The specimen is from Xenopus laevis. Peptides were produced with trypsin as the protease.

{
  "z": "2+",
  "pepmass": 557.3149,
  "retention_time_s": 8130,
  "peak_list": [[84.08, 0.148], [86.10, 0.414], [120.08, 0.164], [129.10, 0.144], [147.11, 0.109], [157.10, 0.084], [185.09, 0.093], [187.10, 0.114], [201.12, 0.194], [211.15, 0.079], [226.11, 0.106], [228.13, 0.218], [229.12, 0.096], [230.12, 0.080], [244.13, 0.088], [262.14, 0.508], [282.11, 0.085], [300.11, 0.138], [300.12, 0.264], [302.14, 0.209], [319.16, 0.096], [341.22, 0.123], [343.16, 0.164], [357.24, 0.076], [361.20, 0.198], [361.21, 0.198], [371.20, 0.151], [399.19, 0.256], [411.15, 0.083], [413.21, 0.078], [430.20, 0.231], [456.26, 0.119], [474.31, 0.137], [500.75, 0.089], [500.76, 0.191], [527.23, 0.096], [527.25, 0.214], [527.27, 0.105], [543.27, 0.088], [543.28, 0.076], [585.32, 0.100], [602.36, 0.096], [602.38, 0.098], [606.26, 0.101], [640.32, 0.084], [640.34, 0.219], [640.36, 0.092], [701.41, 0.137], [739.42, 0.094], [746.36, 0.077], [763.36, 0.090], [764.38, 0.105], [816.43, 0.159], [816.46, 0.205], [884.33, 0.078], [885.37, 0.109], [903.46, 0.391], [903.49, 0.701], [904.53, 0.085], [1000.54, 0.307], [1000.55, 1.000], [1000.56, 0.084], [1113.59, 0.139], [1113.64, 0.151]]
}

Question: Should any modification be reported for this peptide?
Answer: No modification to report.

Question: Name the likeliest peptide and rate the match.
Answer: IPSDVQIVDK
Probability: 0.99

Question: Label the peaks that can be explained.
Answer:
  147.11 y1+
  262.14 y2+
  361.21 y3+
  474.31 y4+
  602.36 y5+
  701.41 y6+
  816.46 y7+
  903.49 y8+
  1000.54 y9+
  500.76 y9++
  211.15 b2+
  413.21 b4+
  640.34 b6+
  129.10 y1-H2O+
  244.13 y2-H2O+
  585.32 y5-NH3+
  1113.64 precursor+
  282.11 int PSD-H2O
  300.12 int PSD
  302.14 int SDV
  341.22 int VQI
  343.16 int DVQ
  430.20 int SDVQ
  456.26 int DVQI
  527.25 int PSDVQ
  84.08 imm. K-NH3
  86.10 imm. L/I

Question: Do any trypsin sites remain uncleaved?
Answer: Zero.